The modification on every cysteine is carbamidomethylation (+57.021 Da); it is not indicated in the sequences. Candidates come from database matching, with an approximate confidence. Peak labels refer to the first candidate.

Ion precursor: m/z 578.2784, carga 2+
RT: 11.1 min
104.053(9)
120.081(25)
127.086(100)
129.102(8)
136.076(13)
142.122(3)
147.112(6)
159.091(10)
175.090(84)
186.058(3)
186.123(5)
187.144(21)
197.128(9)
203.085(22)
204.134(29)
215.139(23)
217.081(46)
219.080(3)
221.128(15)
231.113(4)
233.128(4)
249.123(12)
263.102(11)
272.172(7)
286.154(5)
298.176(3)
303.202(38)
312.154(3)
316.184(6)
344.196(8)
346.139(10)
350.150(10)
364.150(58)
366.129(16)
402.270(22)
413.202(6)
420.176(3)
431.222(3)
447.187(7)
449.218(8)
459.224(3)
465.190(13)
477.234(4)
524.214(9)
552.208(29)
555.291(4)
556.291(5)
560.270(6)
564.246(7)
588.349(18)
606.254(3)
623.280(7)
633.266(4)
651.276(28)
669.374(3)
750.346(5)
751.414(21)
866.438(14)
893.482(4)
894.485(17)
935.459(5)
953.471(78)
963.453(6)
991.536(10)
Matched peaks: 147.112 y1 | 204.134 y2 | 303.202 y3 | 402.270 y4 | 588.349 y5 | 751.414 y6 | 866.438 y7 | 953.471 y8 | 477.234 y8^2+ | 203.085 b2 | 129.102 y1-H2O | 186.123 y2-H2O | 935.459 y8-H2O | 175.090 a2 | 366.129 internal SDY | 449.218 internal YWV | 552.208 internal SDYW | 564.246 internal DYWV | 104.053 M immonium | 136.076 Y immonium | 159.091 W immonium
Assignment: AMSDYWVVGK
Match probability: 0.99
Other candidates: nothing close
PTMs: none; Formula: C53H78N12O15S; Theoretical neutral mass: 1154.5430 Da; Matched intensity: 45%; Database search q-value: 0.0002; Observed mass: 1154.542 Da; Order taken from the database: A1-M2

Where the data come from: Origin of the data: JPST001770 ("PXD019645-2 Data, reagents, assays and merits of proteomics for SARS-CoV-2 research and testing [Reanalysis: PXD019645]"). Cleavage enzyme: trypsin. Instrument = Orbitrap Fusion Lumos.